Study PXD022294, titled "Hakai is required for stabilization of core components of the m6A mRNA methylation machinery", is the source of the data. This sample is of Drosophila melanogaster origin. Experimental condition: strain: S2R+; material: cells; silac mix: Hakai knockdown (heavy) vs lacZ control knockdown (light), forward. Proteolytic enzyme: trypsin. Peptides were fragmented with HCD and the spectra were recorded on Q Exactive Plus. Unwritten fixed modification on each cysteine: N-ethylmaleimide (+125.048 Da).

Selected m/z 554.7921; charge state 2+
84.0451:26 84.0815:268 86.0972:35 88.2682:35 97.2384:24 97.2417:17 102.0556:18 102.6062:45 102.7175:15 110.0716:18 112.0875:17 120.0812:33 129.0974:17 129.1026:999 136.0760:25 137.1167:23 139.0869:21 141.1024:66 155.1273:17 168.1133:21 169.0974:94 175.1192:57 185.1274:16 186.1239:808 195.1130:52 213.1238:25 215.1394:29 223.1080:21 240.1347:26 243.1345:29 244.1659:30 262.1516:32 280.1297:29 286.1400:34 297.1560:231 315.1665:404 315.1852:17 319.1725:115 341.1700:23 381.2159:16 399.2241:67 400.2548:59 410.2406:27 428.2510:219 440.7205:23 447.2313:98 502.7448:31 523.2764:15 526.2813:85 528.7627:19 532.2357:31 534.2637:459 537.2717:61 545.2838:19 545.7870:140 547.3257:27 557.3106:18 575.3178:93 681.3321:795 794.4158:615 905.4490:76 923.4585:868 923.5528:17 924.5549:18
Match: GKELFSQGSR (near certain, 99%)
PTMs: none | Cleavages seen: 9 of 9 | Protein: Nuclear autoantigenic sperm protein homolog (Nasp, Q9I7K6) | Location: 59-68
Fragment assignments: 923.4585 (y_8) | 186.1239 (b_2) | 681.3321 (y_6) | 794.4158 (y_7) | 534.2637 (y_5) | 315.1665 (b_3) | 84.0815 (Imm-K-NH3) | 297.1560 (b_3-H2O) | 428.2510 (b_4) | 545.7870 (parent-H2O++) | 319.1725 (y_3) | 447.2313 (y_4) | 169.0974 (b_2-NH3) | 575.3178 (b_5) | 526.2813 (y_9++) | 905.4490 (y_8-H2O) | 400.2548 (a_4) | 175.1192 (y_1) | 86.0972 (Imm-L/I) | 120.0812 (Imm-F) | 262.1516 (y_2) | 243.1345 (EL internal) | 215.1394 (EL-CO internal) | 410.2406 (b_4-H2O) | 547.3257 (a_5) | 84.0451 (Imm-E-H2O) | 341.1700 (y_6++) | 168.1133 (b_2-H2O) | 102.0556 (Imm-E) | 557.3106 (b_5-H2O) | 112.0875 (Imm-R-NH3)